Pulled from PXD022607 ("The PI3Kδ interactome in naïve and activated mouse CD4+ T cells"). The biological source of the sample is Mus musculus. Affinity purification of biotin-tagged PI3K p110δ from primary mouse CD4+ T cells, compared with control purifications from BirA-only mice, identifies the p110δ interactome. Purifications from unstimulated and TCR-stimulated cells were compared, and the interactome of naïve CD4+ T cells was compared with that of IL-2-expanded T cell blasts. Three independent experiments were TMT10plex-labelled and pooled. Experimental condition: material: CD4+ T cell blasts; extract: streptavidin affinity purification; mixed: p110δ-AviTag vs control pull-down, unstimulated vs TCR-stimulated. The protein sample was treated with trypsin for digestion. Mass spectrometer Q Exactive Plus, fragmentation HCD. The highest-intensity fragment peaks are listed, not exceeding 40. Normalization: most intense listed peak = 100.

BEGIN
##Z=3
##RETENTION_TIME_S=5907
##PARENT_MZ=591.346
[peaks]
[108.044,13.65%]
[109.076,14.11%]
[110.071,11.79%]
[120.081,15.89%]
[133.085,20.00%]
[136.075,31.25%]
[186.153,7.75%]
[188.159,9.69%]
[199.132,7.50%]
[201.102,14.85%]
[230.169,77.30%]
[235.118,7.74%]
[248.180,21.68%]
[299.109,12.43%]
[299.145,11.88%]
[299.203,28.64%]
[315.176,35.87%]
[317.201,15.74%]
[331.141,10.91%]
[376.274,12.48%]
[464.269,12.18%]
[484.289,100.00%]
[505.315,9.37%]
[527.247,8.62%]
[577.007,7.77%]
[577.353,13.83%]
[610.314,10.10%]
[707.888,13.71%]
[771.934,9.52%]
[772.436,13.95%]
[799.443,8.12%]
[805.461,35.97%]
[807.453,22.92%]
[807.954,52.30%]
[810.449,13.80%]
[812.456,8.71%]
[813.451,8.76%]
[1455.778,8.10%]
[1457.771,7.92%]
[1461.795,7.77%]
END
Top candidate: no reliable match
Measured neutral mass: 1771.016 Da